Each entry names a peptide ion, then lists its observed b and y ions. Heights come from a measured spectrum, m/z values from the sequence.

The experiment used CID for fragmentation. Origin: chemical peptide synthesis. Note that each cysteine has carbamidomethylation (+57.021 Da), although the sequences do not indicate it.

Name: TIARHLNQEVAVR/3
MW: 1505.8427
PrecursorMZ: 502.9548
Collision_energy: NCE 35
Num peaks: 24
175.119 2 y1
215.139 4 b2
290.172 1 b5^2
345.224 7 y3
346.714 6 b6^2
403.735 10 b7^2
408.222 2 y7^2
442.277 2 b4
444.293 13 y4
464.764 3 y8^2
467.764 8 b8^2
532.286 14 b9^2
533.294 2 y9^2
573.336 13 y5
579.336 9 b5
581.820 3 b10^2
611.344 5 y10^2
617.339 4 b11^2
646.863 100 y11^2
692.420 4 b6
701.394 9 y6
703.405 4 y12^2
806.463 2 b7
815.437 5 y7

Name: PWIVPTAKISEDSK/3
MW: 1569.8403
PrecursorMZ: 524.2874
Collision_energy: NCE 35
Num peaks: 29
234.145 44 y2
284.139 39 b2
339.669 2 y6^2
349.172 3 y3
397.223 23 b3
403.716 3 y7^2
439.235 3 y8^2
447.266 1 b8^2
478.214 2 y4
489.759 3 y9^2
496.292 27 b4
503.808 16 b9^2
538.285 56 y10^2
547.324 2 b10^2
565.246 13 y5
587.819 25 y11^2
593.345 1 b5
611.845 3 b11^2
644.361 53 y12^2
669.359 100 b12^2
678.330 18 y6
694.392 3 b6
712.875 3 b13^2
737.401 47 y13^2
765.429 6 b7
806.425 4 y7
877.463 2 y8
893.524 3 b8
1075.563 9 y10

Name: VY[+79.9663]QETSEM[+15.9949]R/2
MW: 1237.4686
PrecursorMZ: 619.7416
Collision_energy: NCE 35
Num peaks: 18
175.119 3 y1
269.618 3 y4^2
320.142 5 y5^2
322.154 14 y2
343.105 61 b2
451.197 19 y3
471.164 35 b3
538.229 69 y4
570.207 59 y8^2
600.207 57 b4
639.277 71 y5
701.254 18 b5
768.319 51 y6
788.286 7 b6
896.378 100 y7
917.329 10 b7
1064.364 14 b8
1139.407 19 y8

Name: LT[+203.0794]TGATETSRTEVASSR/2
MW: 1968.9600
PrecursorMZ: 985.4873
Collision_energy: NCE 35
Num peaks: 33
349.183 13 y3
420.220 15 y4
453.244 5 y8^2
496.760 4 y9^2
519.266 100 b3
547.283 60 y10^2
611.302 1 b10^2
648.331 17 y6
661.825 6 b11^2
662.329 15 y12^2
697.847 6 y13^2
726.358 9 y14^2
749.379 47 y7
775.881 4 b13^2
776.882 40 y15^2
811.399 2 b14^2
854.915 5 b15^2
898.431 4 b16^2
905.480 10 y8
928.945 12 y16^2
978.463 3 b8
992.512 2 y9
1093.560 38 y10
1221.596 20 b10
1222.602 9 y11
1322.643 2 b11
1323.650 5 y12
1451.686 74 b12
1550.754 7 b13
1552.756 6 y15
1621.792 6 b14
1708.824 2 b15
1795.856 16 b16

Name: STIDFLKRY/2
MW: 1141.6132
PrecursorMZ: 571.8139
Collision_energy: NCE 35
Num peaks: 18
189.087 11 b2
302.171 2 b3
338.182 34 y2
363.719 18 y5^2
417.198 17 b4
421.232 27 y6^2
466.277 37 y3
477.774 100 y7^2
481.277 55 b8^2
528.298 28 y8^2
564.266 4 b5
579.361 34 y4
677.350 6 b6
726.430 81 y5
805.445 2 b7
841.457 87 y6
954.541 29 y7
961.547 2 b8

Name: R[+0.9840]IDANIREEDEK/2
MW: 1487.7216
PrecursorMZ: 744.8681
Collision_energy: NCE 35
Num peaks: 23
271.176 2 b2
276.155 26 y2
342.687 3 b6^2
386.203 3 b3
391.182 5 y3
516.751 1 y8^2
520.225 4 y4
552.270 16 y9^2
609.784 7 y10^2
649.268 5 y5
666.326 100 y11^2
671.815 3 b11^2
684.367 3 b6
805.369 4 y6
918.453 2 y7
969.511 3 b8
1032.496 4 y8
1098.554 7 b9
1103.533 24 y9
1213.581 56 b10
1218.560 8 y10
1331.644 2 y11
1342.623 5 b11

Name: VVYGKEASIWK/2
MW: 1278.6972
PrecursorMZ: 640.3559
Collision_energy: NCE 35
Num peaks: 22
199.144 3 b2
333.192 8 y2
362.207 1 b3
419.229 1 b4
431.245 3 y7^2
446.276 2 y3
459.756 4 y8^2
533.308 5 y4
541.287 100 y9^2
547.324 2 b5
567.303 1 b10^2
590.822 16 y10^2
604.345 6 y5
676.366 3 b6
733.388 14 y6
747.404 3 b7
834.436 2 b8
861.483 5 y7
918.504 16 y8
947.520 8 b9
1081.568 26 y9
1133.599 4 b10

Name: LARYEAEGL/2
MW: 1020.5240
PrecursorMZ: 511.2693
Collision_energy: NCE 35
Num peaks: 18
185.128 2 b2
189.123 28 y2
318.166 7 y3
341.230 8 b3
352.690 5 b6^2
389.203 14 y4
417.211 15 b7^2
419.209 4 y7^2
445.722 52 b8^2
454.727 9 y8^2
504.293 4 b4
633.336 26 b5
681.309 8 y6
704.373 33 b6
833.415 100 b7
837.410 8 y7
890.437 32 b8
908.447 3 y8

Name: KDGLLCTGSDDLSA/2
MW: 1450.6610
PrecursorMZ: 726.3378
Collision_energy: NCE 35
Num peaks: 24
244.129 6 b2
290.171 3 y3
405.198 2 y4
414.235 16 b4
520.225 3 y5
524.242 6 b10^2
527.319 48 b5
581.756 8 b11^2
607.257 9 y6
638.298 51 b12^2
664.278 22 y7
681.814 100 b13^2
687.349 26 b6
765.326 21 y8
788.397 19 b7
845.419 7 b8
925.357 30 y9
932.451 8 b9
1038.441 16 y10
1047.478 5 b10
1151.525 2 y11
1162.505 16 b11
1208.546 3 y12
1275.589 48 b12

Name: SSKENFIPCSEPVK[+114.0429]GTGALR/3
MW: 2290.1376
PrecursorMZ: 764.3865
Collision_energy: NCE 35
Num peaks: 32
408.738 2 y7^2
416.262 2 y4
432.209 1 b4
458.272 2 y8^2
506.799 27 y9^2
517.309 2 y5
546.252 1 b5
571.320 1 y10^2
574.331 15 y6
575.763 3 b10^2
614.836 1 y11^2
640.285 1 b11^2
693.320 4 b6
694.851 2 y12^2
738.345 1 b13^2
743.378 100 y13^2
799.920 5 y14^2
806.404 28 b7
816.469 9 y7
859.414 4 b14^2
873.454 2 y15^2
887.925 1 b15^2
915.537 2 y8
930.475 3 y16^2
994.997 4 y17^2
1012.590 15 y9
1059.044 1 y18^2
1063.488 1 b9
1141.632 1 y10
1228.664 2 y11
1279.562 7 b11
1485.748 2 y13

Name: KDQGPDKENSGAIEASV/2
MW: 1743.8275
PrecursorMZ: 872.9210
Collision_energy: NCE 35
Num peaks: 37
372.188 4 b3
405.198 4 y4
429.209 2 b4
518.282 4 y5
526.262 2 b5
550.254 2 b10^2
552.780 3 y11^2
578.765 2 b11^2
589.319 2 y6
610.294 1 y12^2
614.284 14 b12^2
641.289 44 b6
646.341 2 y7
658.820 3 y13^2
670.826 39 b13^2
687.331 3 y14^2
733.373 6 y8
735.347 65 b14^2
751.360 16 y15^2
769.384 16 b7
770.866 100 b15^2
808.874 3 y16^2
814.382 78 b16^2
847.416 5 y9
898.427 9 b8
976.458 3 y10
1012.469 14 b9
1099.501 14 b10
1104.553 32 y11
1156.523 6 b11
1227.560 23 b12
1316.633 5 y13
1340.644 28 b13
1373.654 7 y14
1469.687 3 b14
1501.713 5 y15
1616.740 4 y16